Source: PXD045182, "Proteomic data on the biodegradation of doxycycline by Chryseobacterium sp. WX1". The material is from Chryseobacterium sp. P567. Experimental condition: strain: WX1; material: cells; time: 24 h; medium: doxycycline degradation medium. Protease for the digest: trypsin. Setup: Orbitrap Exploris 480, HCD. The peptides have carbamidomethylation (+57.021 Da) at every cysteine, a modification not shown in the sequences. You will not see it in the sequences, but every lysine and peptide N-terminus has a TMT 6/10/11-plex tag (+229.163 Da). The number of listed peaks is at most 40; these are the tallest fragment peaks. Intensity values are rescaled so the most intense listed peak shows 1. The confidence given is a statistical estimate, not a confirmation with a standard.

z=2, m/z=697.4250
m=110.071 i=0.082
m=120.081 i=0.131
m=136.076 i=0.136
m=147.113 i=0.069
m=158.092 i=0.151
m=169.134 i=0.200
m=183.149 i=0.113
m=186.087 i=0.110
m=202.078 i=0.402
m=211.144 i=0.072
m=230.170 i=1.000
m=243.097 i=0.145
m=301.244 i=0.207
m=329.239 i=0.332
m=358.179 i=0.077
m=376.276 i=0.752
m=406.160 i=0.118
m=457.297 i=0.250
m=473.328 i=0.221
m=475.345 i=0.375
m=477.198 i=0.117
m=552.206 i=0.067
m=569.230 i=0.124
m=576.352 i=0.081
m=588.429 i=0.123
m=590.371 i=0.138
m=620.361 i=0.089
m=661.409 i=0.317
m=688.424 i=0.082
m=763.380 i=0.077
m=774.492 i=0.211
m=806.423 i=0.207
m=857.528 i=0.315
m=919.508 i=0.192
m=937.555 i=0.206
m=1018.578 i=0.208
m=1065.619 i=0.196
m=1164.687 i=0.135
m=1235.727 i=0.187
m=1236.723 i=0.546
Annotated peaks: 376.276 [y1 +K]; 475.345 [y2 +V]; 588.429 [y3 +L]; 774.492 [y5 +GE]; 937.555 [y6 +Y]; 1065.619 [y7 +Q]; 329.239 [b1 +V]; 457.297 [b2 +Q]; 620.361 [b3 +Y]; 806.423 [b5 +GE]; 919.508 [b6 +L]; 1018.578 [b7 +V]; 301.244 [a1]; 688.424 [p-H2O(2+)]; 136.076 [imm(Y)]; 230.170 [cleaved tag]
Rank 1: VQYGELVK (99%)
Intensity explained: 53% | Cleavages seen: 6 of 7 | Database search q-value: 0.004 | Cleavage: one end was not made by the enzyme | Order not fixed by the main ion series: G4-E5